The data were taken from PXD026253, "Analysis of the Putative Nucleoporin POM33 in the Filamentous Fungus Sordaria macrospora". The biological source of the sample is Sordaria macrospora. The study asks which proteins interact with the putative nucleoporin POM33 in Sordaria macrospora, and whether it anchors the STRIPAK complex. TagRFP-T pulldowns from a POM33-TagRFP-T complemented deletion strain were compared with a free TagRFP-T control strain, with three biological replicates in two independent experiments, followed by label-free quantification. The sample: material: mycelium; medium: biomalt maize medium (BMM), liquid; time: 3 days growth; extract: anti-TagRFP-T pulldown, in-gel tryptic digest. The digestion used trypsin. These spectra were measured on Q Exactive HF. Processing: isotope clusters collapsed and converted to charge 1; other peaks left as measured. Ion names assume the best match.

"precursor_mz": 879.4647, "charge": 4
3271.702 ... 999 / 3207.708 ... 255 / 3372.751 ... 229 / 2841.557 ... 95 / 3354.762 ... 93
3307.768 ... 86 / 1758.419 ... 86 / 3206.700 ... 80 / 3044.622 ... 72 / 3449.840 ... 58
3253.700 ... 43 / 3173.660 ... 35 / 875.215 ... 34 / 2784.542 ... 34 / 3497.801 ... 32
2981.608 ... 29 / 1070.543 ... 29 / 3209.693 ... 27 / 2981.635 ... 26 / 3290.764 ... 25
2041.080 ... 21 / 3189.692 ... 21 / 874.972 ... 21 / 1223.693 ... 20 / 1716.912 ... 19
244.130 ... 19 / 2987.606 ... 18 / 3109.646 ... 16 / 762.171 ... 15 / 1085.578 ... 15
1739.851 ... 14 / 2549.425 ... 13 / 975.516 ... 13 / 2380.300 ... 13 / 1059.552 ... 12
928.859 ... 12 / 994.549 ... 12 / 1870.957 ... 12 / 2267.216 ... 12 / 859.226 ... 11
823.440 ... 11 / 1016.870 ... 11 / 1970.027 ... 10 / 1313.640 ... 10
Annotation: 1870.957: y15 | 1970.027: y16 +V | 2041.080: y17 +A | 2267.216: y19 +LL | 2380.300: y20 +I | 2784.542: y24 | 928.859: y24³⁺ | 2841.557: y25 +G | 3271.702: y29 | 3372.751: y30 +T | 244.130: b3 +AAT | 2981.608: y27-CH4SO | 3207.708: y29-CH4SO | 3253.700: y29-H2O | 3354.762: y30-H2O | 874.972: precursor-H2O⁴⁺ | 875.215: precursor-NH3⁴⁺
Best candidate: AATPEGM[Oxidation]GPHAVILLAVSERPFHQAVEYVRPR
Estimated confidence: 0.90
Modified residues: oxidation on M7; Molecular formula: C157H248N46O44S; Monoisotopic mass: 3513.8303 Da; Intensity explained: 71%; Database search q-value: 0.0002; Protein match: alcohol dehydrogenase (SMACR_02442, A0A8S8ZTK0); Position in protein: 237-268; Species: Sordaria macrospora; Stretches of unproven order: P4-M7, P9-V12, S18-R32